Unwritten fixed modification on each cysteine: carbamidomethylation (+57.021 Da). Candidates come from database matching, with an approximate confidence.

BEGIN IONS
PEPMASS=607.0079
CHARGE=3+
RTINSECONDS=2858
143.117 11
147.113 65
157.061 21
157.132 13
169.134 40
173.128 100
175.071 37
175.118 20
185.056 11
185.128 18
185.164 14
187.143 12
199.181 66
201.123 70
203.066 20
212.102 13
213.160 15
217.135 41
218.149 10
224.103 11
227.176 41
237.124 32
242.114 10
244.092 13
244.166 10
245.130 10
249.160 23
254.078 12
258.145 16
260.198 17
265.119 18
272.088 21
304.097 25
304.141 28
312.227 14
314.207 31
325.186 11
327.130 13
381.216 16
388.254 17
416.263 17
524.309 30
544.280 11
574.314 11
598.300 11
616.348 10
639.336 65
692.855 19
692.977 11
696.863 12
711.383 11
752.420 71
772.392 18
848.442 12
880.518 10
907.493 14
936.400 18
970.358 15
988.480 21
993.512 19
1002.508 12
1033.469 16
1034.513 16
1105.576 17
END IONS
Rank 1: SILISTVASVHHAN(deam)GLAK (prob. 95%)
Explained intensity: 27%; Cleavages seen: 10 of 17; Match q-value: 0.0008; Source protein: Cullin-4B (CUL4B, A0AAA9T9F6); Residues the ladder does not order: S1-I2, S5-V7, A8-V10, A13-N14, G15-L16
Ion assignments: a2 = 173.128, b2 = 201.123, y1 = 147.113, b3 = 314.207, y4 = 388.254, y11 = 1105.576, internal VAS = 258.145, internal AN(deam)G = 244.092, y14²⁺ = 696.863, y8 = 848.442, y7 = 711.383, y6 = 574.314, y11-H2O²⁺ = 544.280, y2 = 218.149

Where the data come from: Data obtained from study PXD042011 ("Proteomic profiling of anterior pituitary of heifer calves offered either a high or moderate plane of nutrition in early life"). This one is from Bos taurus. Sample conditions: material: anterior pituitary; treatment: high plane of nutrition; time: 21 weeks of age. Proteins were digested with trypsin. Peptides were fragmented with HCD and the spectra were recorded on Q Exactive HF.